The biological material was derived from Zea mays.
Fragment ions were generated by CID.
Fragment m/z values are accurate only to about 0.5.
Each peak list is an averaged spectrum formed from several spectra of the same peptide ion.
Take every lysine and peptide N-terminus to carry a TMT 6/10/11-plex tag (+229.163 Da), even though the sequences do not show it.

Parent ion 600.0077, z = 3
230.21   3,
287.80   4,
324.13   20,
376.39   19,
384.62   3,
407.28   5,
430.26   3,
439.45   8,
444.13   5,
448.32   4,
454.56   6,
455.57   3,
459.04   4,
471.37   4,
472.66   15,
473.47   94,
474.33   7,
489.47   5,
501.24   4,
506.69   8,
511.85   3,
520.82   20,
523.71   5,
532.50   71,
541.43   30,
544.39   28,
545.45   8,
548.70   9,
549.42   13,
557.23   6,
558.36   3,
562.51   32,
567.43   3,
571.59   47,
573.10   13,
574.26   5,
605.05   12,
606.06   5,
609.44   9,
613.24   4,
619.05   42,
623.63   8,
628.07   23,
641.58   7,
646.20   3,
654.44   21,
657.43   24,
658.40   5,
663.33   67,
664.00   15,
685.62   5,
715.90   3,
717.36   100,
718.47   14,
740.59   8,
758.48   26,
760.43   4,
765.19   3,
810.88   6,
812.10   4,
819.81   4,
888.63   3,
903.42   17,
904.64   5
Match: AAVMDWHTLAPK [0.99]
Modifications: only the fixed ones; Explained intensity: 74%
Fragment assignments:
376.39 → y1
448.32 → y6++
471.37 → b3
473.47 → y2
474.33 → y2 13C
520.82 → b7++
532.50 → y7-H2O++
541.43 → y7++
544.39 → y3
545.45 → y3 13C
562.51 → b8-H2O++
571.59 → b8++
619.05 → b9-H2O++
628.07 → b9++
654.44 → b10-H2O++
657.43 → y4
658.40 → y4 13C
663.33 → b10++
717.36 → b5
718.47 → b5 13C
740.59 → y11-H2O++ or y5-H2O
758.48 → y5
903.42 → b6